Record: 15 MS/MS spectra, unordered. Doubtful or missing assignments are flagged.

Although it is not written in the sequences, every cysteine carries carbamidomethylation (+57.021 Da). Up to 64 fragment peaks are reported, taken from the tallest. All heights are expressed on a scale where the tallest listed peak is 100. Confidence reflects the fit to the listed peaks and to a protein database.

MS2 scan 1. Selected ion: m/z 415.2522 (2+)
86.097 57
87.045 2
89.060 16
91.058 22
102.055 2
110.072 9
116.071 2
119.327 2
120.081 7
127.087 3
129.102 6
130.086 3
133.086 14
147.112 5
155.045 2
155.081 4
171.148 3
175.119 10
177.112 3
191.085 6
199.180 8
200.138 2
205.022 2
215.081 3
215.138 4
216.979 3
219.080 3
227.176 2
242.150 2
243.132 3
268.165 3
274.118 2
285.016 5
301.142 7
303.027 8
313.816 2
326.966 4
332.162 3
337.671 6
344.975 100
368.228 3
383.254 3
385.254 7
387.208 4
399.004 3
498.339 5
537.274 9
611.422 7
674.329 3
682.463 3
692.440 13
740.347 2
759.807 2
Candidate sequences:
1. M(+15.99)ALLPIR | 0.80
Matched peaks:
immonium L/I 86.097
b2-CH4SO 155.081
y1 175.119
a2 191.085
b2 219.080
b3-CH4SO 268.165
b3 332.162
y3-NH3 368.228
prec-CH4SO(2+) 383.254
y3 385.254
y4 498.339
y5 611.422
y6 682.463

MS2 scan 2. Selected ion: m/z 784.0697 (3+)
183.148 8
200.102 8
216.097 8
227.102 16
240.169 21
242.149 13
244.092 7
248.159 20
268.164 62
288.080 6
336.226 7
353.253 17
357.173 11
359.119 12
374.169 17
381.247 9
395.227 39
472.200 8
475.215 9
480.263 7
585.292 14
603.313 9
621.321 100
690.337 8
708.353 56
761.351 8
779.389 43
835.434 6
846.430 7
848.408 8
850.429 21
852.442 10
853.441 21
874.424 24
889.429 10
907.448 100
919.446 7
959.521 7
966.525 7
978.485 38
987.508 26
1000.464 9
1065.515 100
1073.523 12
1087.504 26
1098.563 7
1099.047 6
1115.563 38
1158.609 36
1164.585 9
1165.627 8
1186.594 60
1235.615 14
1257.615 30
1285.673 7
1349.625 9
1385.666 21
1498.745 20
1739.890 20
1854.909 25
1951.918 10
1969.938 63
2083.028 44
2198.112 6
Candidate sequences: no peptide assigned

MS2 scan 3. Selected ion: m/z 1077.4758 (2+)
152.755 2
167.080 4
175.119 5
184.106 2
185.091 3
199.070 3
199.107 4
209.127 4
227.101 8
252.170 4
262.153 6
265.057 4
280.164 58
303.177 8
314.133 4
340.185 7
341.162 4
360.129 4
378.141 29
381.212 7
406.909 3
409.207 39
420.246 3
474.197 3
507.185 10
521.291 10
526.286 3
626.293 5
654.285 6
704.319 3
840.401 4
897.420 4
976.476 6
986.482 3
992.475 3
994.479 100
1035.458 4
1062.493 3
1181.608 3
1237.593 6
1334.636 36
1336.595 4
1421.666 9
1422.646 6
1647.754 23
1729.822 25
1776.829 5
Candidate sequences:
1. S(+79.97)PLEPESPGWPGFGDTTTAK | 0.98
Modified residues: phosphorylation on S1
Chemical formula: C93H137N22O35P
Intensity explained: 79%
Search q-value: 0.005
Source protein: LIM domain and actin-binding protein 1 (Lima1, F1LR10)
Residues the ladder does not order: S1-P2, P5-E6, G9-W10, F13-D15, T17-K20
Matched peaks:
b2-H3PO4 167.080
int SP 185.091
int EP-CO 199.107
int EP 227.101
b2 265.057
b3-H3PO4 280.164
int PES 314.133
int PLE 340.185
int PGW 341.162
b3-H2O 360.129
b3 378.141
b4-H3PO4 409.207
y4 420.246
int PGFGD 474.197
b4 507.185
y5 521.291
int PESPGW 654.285
y8 840.401
y9 897.420
y10-H2O 976.476
y10 994.479
b10-H3PO4 1062.493
y12 1237.593
y13 1334.636
y14 1421.666
y16 1647.754
y17 1776.829

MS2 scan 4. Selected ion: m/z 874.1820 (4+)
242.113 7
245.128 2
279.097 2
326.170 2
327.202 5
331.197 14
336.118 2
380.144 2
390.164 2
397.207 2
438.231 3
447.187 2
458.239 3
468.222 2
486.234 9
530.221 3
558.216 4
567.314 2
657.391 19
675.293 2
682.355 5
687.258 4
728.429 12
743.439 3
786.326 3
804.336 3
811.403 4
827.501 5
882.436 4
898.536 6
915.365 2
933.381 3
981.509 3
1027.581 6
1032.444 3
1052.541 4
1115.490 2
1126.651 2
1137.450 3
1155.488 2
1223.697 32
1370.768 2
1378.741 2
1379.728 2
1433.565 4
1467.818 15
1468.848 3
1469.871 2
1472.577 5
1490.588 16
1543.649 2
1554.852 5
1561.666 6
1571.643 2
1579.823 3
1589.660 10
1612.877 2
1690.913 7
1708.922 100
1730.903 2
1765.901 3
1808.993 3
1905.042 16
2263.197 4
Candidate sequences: no confident match

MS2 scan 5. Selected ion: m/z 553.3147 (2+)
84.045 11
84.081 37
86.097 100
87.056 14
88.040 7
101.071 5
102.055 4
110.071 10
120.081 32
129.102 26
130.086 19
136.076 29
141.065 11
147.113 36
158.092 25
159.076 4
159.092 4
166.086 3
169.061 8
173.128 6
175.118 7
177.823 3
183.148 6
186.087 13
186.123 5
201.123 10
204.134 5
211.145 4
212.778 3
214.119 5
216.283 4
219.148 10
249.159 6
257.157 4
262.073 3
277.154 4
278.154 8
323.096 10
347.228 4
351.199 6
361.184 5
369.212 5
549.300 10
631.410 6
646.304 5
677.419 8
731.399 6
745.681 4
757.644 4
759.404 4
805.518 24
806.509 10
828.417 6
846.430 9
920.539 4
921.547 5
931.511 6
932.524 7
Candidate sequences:
1. NADPILISLK with a sodium ion in place of a proton (+21.982 Da) (unlocalised) | 0.90
Source protein: Coronin (Coro1c, A6J220)
Matched peaks:
immonium K-NH3 84.081
immonium L/I 86.097
a1 87.056
y1-H2O 129.102
y1-NH3 130.086
y1 147.113
a2 158.092
b2-NH3 169.061
int IS-CO 173.128
int PI-CO 183.148
b2 186.087
int IS 201.123
int PI 211.145
b3 323.096
y3 347.228
a7 731.399
b7 759.404
b8-H2O 828.417
b8 846.430
y8 920.539
y8 13C 921.547

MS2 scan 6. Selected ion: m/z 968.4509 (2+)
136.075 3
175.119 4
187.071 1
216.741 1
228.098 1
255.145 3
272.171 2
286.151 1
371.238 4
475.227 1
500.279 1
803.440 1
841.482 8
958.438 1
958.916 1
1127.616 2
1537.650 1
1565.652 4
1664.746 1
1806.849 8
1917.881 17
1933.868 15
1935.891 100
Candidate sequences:
1. EGSYSISVLYGEEEVPR and a sodium ion in place of a proton (+21.982 Da), position not fixed by the fragments | 0.40
Matched peaks:
immonium Y 136.075
y1 175.119
b2 187.071
y2-NH3 255.145
y2 272.171
y3 371.238
y4 500.279
b14 1565.652
b15 1664.746
y16 1806.849
prec 1935.891

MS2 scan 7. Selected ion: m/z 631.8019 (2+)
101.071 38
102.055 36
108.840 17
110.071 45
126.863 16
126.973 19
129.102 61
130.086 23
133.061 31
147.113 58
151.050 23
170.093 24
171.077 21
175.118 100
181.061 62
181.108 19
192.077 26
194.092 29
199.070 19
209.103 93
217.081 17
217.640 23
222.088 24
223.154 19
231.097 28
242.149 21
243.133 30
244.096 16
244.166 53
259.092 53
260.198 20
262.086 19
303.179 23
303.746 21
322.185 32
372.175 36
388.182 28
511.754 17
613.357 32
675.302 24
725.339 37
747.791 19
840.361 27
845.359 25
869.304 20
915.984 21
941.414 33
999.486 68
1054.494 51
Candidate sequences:
1. AHLTN(+0.98)QYMQR | 0.98
Modified residues: deamidation on N5
Chemical formula: C53H83N17O17S
Intensity explained: 31%
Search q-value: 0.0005
Residues the ladder does not order: A1-H2, Q6-M8
Matched peaks:
immonium Q 101.071
immonium H 110.071
y1 175.118
a2 181.108
b2 209.103
y2 303.179
b3 322.185
y5 725.339
y6 840.361
y7 941.414
y8 1054.494

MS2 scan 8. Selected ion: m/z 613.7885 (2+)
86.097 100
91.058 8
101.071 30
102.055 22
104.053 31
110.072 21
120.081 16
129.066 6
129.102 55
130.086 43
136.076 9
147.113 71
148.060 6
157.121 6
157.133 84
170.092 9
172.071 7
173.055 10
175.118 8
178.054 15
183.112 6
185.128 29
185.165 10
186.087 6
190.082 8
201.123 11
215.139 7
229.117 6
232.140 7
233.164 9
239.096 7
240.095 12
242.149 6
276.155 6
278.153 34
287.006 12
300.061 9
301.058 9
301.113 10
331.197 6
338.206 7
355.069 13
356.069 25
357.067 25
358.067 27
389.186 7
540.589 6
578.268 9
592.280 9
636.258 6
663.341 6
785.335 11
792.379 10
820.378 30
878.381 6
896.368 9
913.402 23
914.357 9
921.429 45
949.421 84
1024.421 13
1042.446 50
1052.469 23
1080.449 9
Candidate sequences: unknown

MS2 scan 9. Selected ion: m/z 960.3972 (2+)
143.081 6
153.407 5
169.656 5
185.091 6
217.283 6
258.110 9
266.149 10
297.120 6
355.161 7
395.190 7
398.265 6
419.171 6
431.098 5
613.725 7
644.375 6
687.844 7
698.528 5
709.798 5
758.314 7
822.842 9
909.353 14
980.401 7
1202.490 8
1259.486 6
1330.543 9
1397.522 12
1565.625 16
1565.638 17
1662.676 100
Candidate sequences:
1. AADPPAENSSAPEAEQGGAE, carrying a sodium ion in place of a proton (+21.982 Da) at an undetermined site | 0.40
Matched peaks:
b2 143.081
b3 258.110
int PPA 266.149
b4 355.161
int PPAE 395.190
y9 909.353
y10 980.401
b14 1330.543
y14 1397.522
y16 1565.638
y17 1662.676

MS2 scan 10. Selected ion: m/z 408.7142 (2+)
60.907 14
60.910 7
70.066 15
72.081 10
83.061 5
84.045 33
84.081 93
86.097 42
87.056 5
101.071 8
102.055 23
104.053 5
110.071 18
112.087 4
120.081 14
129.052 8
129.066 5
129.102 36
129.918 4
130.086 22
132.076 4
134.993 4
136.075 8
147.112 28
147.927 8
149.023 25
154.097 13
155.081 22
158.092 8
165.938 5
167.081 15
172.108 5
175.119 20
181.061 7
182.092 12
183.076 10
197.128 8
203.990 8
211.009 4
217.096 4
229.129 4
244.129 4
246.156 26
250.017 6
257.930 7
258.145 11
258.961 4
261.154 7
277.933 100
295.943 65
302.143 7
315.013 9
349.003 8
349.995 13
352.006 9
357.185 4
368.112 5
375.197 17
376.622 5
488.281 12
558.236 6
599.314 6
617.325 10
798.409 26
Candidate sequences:
1. QAELEAR | 0.99
Modified residues: none
Chemical formula: C33H57N11O13
Intensity explained: 26%
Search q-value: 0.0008
Residues the ladder does not order: Q1-A2
Matched peaks:
immonium E-H2O 84.045
immonium L/I 86.097
a1 101.071
immonium E 102.055
immonium R-NH3 112.087
y1-NH3 158.092
a2 172.108
y1 175.119
b2-H2O 182.092
b2-NH3 183.076
y2-NH3 229.129
y2 246.156
y3-H2O 357.185
y3 375.197
y4 488.281
y5-H2O 599.314
y5 617.325

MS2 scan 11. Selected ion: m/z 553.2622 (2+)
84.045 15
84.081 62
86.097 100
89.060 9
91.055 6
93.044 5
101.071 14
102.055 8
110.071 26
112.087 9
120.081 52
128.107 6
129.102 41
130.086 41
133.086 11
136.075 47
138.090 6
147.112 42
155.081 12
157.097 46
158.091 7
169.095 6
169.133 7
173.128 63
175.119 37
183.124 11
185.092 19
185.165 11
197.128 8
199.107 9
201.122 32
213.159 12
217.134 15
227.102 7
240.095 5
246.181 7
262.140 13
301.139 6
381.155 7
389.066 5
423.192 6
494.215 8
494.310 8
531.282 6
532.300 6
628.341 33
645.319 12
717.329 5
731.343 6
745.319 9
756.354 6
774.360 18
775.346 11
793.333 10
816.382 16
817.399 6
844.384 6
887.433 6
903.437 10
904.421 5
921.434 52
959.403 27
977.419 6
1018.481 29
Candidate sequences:
1. SPFEVYVDK, carrying a sodium ion in place of a proton (+21.982 Da) at an undetermined site | 0.90
Source protein: Filamin A (Flna, A0A8I5ZV49)
Matched peaks:
immonium K-NH3 84.081
immonium F 120.081
y1-H2O 129.102
y1-NH3 130.086
immonium Y 136.075
y1 147.112
a2 157.097
b2 185.092
y2 262.140
b6 745.319
y6-H2O 756.354
y6 774.360
b7 844.384
y7-H2O 903.437
y7-NH3 904.421
y7 921.434
b8 959.403
y8 1018.481

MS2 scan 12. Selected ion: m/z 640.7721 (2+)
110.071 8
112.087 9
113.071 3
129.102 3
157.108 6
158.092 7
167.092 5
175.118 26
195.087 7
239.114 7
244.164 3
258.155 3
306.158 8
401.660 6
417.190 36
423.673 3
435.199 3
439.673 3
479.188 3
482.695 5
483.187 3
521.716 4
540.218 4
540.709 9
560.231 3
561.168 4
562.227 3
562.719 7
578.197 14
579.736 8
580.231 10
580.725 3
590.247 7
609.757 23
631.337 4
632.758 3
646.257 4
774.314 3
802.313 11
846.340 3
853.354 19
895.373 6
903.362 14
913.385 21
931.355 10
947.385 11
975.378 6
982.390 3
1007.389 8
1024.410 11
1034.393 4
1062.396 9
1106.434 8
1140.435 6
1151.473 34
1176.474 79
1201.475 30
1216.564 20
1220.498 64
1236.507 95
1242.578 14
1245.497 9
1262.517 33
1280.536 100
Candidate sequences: not identified

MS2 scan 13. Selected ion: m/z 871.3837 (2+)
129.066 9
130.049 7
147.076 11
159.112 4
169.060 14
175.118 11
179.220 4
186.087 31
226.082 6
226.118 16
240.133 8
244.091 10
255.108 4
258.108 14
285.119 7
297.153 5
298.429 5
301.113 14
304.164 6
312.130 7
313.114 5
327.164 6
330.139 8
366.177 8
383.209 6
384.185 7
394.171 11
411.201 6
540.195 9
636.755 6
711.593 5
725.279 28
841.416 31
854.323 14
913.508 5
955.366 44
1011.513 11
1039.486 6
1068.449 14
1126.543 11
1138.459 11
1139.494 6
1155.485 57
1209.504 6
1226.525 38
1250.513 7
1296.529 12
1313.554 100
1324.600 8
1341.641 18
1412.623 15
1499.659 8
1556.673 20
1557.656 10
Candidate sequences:
1. GQGSVSASITEGQQNEQ plus a sodium ion in place of a proton (+21.982 Da), site not determined | 0.90
Source protein: Protein SEC13 homolog (Sec13, Q5XFW8)
Matched peaks:
y1-H2O 129.066
y1-NH3 130.049
y1 147.076
b2-NH3 169.060
b2 186.087
b3-NH3 226.082
b4-H2O 312.130
b4-NH3 313.114
b4 330.139
b5-H2O 411.201
y4 540.195
y6 725.279
y7 854.323
y8 955.366
y9 1068.449
y10-NH3 1138.459
y10 1155.485
y11-NH3 1209.504
y11 1226.525
y12-NH3 1296.529
y12 1313.554
y13 1412.623
y14 1499.659
y15 1556.673

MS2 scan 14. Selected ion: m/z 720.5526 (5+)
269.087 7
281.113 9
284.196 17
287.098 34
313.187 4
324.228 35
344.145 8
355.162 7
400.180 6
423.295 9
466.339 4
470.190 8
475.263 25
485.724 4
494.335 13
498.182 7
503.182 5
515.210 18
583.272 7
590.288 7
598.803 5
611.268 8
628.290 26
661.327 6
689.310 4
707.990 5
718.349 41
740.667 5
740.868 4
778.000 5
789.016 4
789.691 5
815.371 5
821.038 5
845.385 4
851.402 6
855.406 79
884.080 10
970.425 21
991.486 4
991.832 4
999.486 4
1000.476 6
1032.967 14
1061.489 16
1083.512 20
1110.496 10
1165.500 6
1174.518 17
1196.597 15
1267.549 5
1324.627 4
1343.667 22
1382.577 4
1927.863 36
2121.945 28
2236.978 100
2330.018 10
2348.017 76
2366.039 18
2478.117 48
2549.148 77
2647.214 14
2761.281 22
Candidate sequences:
1. DLDGNIPLLVAIQN(+0.98)GHSEACHFLLDHGADVNSR | 0.95
Modified residues: deamidation on N14
Chemical formula: C154H240N46O52S
Intensity explained: 83%
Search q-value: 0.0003
Source protein: Ankycorbin (Rai14, Q5U312)
Residues the ladder does not order: D1-D3, G4-N5, P7-L8, S17-C20, V30-R33
Matched peaks:
int LVA 284.196
int DGN 287.098
int AIQ 313.187
int IPL 324.228
b3 344.145
int LDGN 400.180
int PLLV 423.295
y4 475.263
y9(2+) 485.724
int PLLVA 494.335
b5-NH3 498.182
b5 515.210
y5 590.288
y11(2+) 598.803
b6-NH3 611.268
b6 628.290
y6 661.327
y19(3+) 707.990
y7 718.349
y13(2+) 740.868
y21(3+) 789.016
y8 855.406
y9 970.425
y18(2+) 1032.967
y19(2+) 1061.489
y10 1083.512
y21-NH3(2+) 1174.518
y11 1196.597
y24(2+) 1324.627
y12 1343.667
y17 1927.863
y19 2121.945
y20 2236.978
y21-NH3 2348.017
y22 2478.117
y23 2549.148
y25 2761.281

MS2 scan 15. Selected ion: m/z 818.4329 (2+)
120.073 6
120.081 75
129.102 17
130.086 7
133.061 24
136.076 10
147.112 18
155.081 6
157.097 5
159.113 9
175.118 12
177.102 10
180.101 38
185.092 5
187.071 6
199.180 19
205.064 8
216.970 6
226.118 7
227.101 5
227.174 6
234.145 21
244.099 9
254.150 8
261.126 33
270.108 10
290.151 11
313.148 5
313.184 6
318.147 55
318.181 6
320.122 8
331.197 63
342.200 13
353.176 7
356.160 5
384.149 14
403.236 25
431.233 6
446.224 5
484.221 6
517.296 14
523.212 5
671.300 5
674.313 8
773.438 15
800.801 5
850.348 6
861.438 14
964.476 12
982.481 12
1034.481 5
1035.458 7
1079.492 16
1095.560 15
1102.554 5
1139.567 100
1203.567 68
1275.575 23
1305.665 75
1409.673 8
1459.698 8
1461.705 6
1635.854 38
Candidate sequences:
1. LLDAQLSTGGIVDPSK + a sodium ion in place of a proton (+21.982 Da) (site open) | 0.40
Matched peaks:
y1-H2O 129.102
y1-NH3 130.086
y1 147.112
a2 199.180
b2 227.174
y2 234.145
y3-H2O 313.184
y3 331.197
b3 342.200
y10-H2O 964.476
y10 982.481
y11 1095.560
b13 1305.665
y14 1409.673
prec 1635.854

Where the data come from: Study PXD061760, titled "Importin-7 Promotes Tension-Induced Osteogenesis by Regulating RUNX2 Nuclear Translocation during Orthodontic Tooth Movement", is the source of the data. Species sampled: Rattus norvegicus. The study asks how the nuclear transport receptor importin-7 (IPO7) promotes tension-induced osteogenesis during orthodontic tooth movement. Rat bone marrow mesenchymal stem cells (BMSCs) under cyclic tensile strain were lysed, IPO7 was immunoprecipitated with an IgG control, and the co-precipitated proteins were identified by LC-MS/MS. The protein sample was treated with trypsin for digestion. Instrument | Q Exactive. These are deconvoluted peaks, so an ion of higher charge, the precursor included, can appear at its 1+ m/z.